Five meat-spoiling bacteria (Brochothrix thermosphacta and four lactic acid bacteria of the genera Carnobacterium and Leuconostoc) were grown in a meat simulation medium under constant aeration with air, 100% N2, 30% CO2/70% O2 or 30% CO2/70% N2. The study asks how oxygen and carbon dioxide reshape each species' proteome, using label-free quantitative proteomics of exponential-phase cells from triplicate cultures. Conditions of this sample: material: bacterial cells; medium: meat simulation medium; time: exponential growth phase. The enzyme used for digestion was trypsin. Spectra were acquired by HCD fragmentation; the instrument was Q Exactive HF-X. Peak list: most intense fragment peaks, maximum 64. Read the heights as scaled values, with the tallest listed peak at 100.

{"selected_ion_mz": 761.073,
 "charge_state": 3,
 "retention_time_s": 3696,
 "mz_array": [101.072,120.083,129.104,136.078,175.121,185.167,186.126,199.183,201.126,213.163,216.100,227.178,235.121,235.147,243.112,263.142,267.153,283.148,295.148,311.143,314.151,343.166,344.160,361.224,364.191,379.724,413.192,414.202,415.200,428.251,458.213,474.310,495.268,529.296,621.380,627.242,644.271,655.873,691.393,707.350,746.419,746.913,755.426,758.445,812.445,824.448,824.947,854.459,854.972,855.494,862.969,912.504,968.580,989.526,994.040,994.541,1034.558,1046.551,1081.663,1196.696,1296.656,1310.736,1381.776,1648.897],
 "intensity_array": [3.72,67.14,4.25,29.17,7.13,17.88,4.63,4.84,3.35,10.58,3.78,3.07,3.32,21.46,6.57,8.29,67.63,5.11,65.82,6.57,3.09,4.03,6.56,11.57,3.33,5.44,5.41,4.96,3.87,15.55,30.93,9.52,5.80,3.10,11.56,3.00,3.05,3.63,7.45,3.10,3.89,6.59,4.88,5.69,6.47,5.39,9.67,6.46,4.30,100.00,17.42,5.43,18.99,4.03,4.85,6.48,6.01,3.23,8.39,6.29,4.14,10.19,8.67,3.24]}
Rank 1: FFYVTNQANDLLPHFLSVR, probability 99%
Chemical formula: C108H157N27O28
Theoretical neutral mass: 2280.1691 Da
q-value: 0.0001
Organism: Leuconostoc gasicomitatum
Neutral mass: 2280.197 Da
Stretches of unproven order: S17-V18
Ions assigned:
855.494  y7
267.153  a2
120.083  F immonium
295.148  b2
458.213  b3
136.078  Y immonium
235.147  internal-YV-CO
968.580  y8
862.969  y15 2+
428.251  y7 2+
361.224  y3
621.380  y5
1310.736  y11
474.310  y4
1381.776  y12
1081.663  y9
263.142  internal-YV
691.393  y12 2+
175.121  y1
746.913  y13-NH3 2+
311.143  internal-FY
243.112  internal-NQ
344.160  internal-TNQ
994.541  y17 2+ M+1
812.445  y14 2+
854.459  y15-NH3 2+
1196.696  y10
758.445  y6
379.724  y6 2+
912.504  y16 2+
283.148  internal-FY-CO
414.202  internal-ANDL
755.426  y13 2+
994.040  y17 2+
199.183  internal-LL-CO
343.166  internal-NDL
746.419  y13-H2O 2+
415.200  internal-TNQA
216.100  internal-TN
101.072  Q immonium
655.873  y11 2+
201.126  internal-VT
364.191  internal-YVT
235.121  internal-PH
314.151  internal-NQA
227.178  internal-LL